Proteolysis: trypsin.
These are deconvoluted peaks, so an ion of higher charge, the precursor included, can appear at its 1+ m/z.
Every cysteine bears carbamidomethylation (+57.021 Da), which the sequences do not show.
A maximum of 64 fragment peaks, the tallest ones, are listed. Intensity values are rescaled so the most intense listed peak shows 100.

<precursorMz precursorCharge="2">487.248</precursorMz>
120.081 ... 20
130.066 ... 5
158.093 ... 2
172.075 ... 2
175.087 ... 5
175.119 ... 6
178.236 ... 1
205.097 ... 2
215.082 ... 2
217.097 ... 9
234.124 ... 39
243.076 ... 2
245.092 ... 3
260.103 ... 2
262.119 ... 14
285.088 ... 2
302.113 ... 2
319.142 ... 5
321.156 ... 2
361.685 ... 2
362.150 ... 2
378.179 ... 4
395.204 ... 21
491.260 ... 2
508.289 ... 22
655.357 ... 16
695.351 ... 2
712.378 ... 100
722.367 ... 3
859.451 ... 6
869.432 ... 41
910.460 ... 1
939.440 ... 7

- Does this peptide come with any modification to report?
  No reportable modification.

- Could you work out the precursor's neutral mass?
  Evaluating 2 × (m/z − 1.00728) gives 972.481 Da.

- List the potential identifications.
  NFGFIGYR
Conf.: high, 99%

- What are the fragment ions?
  120.081 imm. F, 158.093 y1-17, 175.119 y1, 205.097 internal FG, 234.124 a2, 245.092 b2-17, 262.119 b2, 302.113 b3-17, 319.142 b3, 321.156 y2-17, 378.179 y3-17, 395.204 y3, 491.260 y4-17, 508.289 y4, 655.357 y5, 695.351 y6-17, 712.378 y6, 859.451 y7

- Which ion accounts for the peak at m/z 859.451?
  Identity of m/z 859.451: y7 - the last 7 residues (FGFIGYR), charge 1+.

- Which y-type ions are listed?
  y1, y3, y4, y5, y6 and y7.

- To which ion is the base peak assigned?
  For m/z 712.378, the assignment is y6: the last 6 residues (GFIGYR), charge 1+.

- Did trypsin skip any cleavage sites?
  None present.